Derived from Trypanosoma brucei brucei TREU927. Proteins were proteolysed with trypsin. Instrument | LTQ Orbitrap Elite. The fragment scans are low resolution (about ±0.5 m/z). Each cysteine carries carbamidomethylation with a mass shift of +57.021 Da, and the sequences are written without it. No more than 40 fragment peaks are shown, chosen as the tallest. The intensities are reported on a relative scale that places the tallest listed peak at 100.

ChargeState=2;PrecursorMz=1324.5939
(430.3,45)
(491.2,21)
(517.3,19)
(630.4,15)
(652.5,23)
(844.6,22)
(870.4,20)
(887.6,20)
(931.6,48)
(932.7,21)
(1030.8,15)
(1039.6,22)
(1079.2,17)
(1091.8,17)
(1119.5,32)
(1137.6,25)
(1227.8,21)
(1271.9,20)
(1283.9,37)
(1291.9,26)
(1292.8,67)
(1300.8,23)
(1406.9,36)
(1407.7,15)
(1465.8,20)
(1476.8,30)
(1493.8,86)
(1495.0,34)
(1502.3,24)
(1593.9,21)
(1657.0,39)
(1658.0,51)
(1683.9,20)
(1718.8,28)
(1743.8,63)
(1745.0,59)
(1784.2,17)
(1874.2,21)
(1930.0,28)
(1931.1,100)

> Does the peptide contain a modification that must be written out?
Yes, the peptide carries oxidation on M14.

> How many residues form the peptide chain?
Peptide length = 24 residues.

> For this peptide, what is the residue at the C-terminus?
Lysine [K].

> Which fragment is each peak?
[(430.3, "y3+ +PWK"), (517.3, "y4+ +S"), (630.4, "y5+ +L"), (844.6, "y7+ +DV"), (931.6, "y8+ +S"), (1030.8, "y9+ +V"), (1291.9, "y11+ +M[Oxidation]N"), (1406.9, "y12+ +D"), (1493.8, "y13+ +S"), (1657.0, "y14+ +Y"), (1743.8, "y15+ +S"), (1930.0, "y17+ +GE"), (887.6, "b9-H2O+"), (1137.6, "b11-H2O+"), (1476.8, "y13-NH3+ or a14+"), (932.7, "y8+ 13C"), (1495.0, "y13+ 13C"), (1745.0, "y15+ 13C")]

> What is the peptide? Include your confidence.
GGTNELFGESYSDM[Oxidation]NVSDVLSPWK
Posterior probability: 99%
Close rivals: none

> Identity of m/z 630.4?
The signal at m/z 630.4 is annotated y5+: the last 5 residues (LSPWK), charge 1+.

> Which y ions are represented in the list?
y3, y4, y5, y7, y8, y9, y11, y12, y13, y14, y15 and y17.